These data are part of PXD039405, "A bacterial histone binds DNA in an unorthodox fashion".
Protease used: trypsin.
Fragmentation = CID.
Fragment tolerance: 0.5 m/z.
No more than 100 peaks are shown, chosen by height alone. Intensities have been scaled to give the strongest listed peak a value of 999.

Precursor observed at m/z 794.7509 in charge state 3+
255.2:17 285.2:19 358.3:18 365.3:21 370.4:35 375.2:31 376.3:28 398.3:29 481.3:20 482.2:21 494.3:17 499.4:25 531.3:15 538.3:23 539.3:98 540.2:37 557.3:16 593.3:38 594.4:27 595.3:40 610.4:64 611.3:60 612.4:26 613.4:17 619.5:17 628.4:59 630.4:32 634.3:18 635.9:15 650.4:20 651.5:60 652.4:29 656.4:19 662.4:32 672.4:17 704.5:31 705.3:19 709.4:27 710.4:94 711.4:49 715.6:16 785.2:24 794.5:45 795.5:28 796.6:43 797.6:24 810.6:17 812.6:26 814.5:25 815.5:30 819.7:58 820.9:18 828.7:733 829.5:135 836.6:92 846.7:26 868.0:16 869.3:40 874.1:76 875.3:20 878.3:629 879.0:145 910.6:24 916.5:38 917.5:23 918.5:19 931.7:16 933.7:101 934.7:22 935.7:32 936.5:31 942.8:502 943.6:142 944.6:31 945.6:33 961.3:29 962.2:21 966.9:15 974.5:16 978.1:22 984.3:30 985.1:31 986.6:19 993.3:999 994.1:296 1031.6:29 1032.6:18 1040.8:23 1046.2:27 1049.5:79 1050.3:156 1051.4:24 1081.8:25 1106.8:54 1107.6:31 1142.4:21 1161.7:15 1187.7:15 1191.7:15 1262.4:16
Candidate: VANLTEVSPGINHDQIVTTM(ox)VK
Match confidence: very high
Lower-ranked matches: none
Molecular formula: C102H172N28O35S | Share of listed intensity explained: 53% | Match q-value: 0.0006 | Protein match: Lipoate-protein ligase A (lplA, P60809) | Protein positions: 185-206 | Precursor neutral mass: 2381.231 Da
Fragment ions:
y_18++ 993.3
y_15++ 828.7
y_16++ 878.3
y_17++ 942.8
y_17-H2O++ 933.7
b_7-NH3+ 710.4
y_11++ 651.5
b_6+ 628.4
y_20++ 1106.8
b_7-NH3+ 13C 711.4
y_5+ 595.3
y_3-H2O+ 375.2
b_4+ 398.3
b_7-H2O+ 709.4
b_8+ 814.5
b_5+ 499.4
b_5-NH3+ 482.2
b_5-H2O+ 481.3